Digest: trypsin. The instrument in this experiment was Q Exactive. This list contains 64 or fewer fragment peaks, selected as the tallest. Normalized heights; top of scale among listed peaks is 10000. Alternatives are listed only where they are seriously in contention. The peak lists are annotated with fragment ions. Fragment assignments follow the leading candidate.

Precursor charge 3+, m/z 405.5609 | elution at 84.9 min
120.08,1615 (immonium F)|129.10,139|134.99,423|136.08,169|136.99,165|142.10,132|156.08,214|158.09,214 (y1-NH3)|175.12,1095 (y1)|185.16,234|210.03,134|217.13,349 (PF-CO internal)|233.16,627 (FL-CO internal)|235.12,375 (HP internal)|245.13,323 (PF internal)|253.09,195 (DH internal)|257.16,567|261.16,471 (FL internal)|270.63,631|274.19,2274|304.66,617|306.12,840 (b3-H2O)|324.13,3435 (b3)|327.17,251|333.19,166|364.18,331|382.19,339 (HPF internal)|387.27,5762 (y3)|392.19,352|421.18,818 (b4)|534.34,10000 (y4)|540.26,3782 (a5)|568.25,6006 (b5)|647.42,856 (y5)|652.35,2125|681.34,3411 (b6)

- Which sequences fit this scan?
  ADHPFLFVIR
Confidence: 90%
Runners-up: ADHPFLFIVR 10%
The peaks leave doubt about the order of one residue pair.

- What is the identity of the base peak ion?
  The ion y4 accounts for m/z 534.34: the last 4 residues (FVIR), charge 1+.

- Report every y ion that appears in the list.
  y1, y3, y4 and y5.

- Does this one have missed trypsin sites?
  None present.